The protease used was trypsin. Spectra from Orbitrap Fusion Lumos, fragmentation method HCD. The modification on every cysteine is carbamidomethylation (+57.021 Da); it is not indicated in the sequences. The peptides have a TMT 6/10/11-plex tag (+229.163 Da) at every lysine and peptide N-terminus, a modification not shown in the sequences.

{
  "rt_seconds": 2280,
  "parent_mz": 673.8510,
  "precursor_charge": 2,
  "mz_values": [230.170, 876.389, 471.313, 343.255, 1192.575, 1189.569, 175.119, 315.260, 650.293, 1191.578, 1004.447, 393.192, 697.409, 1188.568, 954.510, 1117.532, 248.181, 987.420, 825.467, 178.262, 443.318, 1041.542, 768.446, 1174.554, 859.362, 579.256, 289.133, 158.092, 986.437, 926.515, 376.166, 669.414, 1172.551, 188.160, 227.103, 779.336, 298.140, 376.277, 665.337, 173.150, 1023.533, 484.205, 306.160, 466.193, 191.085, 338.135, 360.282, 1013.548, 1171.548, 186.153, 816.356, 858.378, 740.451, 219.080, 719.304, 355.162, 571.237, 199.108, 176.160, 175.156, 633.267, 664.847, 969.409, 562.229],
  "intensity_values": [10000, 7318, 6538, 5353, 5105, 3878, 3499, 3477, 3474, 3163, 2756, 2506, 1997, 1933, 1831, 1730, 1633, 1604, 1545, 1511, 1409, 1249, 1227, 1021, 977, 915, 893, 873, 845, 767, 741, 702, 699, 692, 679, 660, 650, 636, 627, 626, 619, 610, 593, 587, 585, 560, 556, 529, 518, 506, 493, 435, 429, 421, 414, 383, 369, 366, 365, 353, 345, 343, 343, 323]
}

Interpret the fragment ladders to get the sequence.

The neutral mass of the precursor (m/z 673.8510, 2+) is 1345.687 Da.

y series, reading in from the C-terminus, initial value water plus a proton (19.018):
y1 175.119: +156.101 = R
y2 306.160: +131.041 = M
y3 393.192: +87.032 = S
y ion 579.256: +186.064 = maybe W, or A + D, or E + G; order not shown
y ion 650.293: +71.037 = A
y ion 779.336: +129.043 = E
y ion 876.389: +97.053 = P
y ion 1004.447: +128.058 = Q
Mass difference, last y ion to MH+: 342.25 = L/I with the terminal +229.16

The b ions, taken from the N-terminus, build up from a proton (1.007):
b1 343.255: +342.248 = L/I with the terminal +229.16
b2 471.313: +128.058 = Q
b4 697.409: +226.096 = maybe E + P; order not shown
b5 768.446: +71.037 = A
b6 825.467: +57.021 = G
b7 954.510: +129.043 = E
b8 1041.542: +87.032 = S
Subtracting water and the last b ion from MH+: 287.14 = maybe M + R, or T + W; order not shown

So the match is LQPEAGESMR, and its mass works out to 1345.686 Da. The masses do not tell L from I, so that choice is not read from the ladders.

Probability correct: 99%
Peaks accounted for: y1+ +R at 175.119, y2+ +M at 306.160, y3+ +S at 393.192, y5+ +GE at 579.256, y6+ +A at 650.293, y7+ +E at 779.336, y8+ +P at 876.389, y9+ +Q at 1004.447, b1+ +L at 343.255, b2+ +Q at 471.313, b4+ +PE at 697.409, b5+ +A at 768.446, b6+ +G at 825.467, b7+ +E at 954.510, b8+ +S at 1041.542, y1-NH3+ at 158.092, y2-NH3+ at 289.133, y3-NH3+ at 376.166, y5-NH3+ at 562.229, y6-NH3+ at 633.267, y8-H2O+ at 858.378, y8-NH3+ at 859.362, y9-H2O+ at 986.437, y9-NH3+ at 987.420, b8-H2O+ at 1023.533, a1+ at 315.260, a2+ at 443.318, a4+ at 669.414, a5+ at 740.451, a7+ at 926.515, a8+ at 1013.548, p-H2O++ at 664.847, p-NH3++ at 665.337, internal SM-CO at 191.085, internal PE-CO at 199.108, internal SM at 219.080, internal PE at 227.103, internal PEA at 298.140, internal QPE at 355.162, internal PEAGE at 484.205, internal PEAGES at 571.237, intact tag at 230.170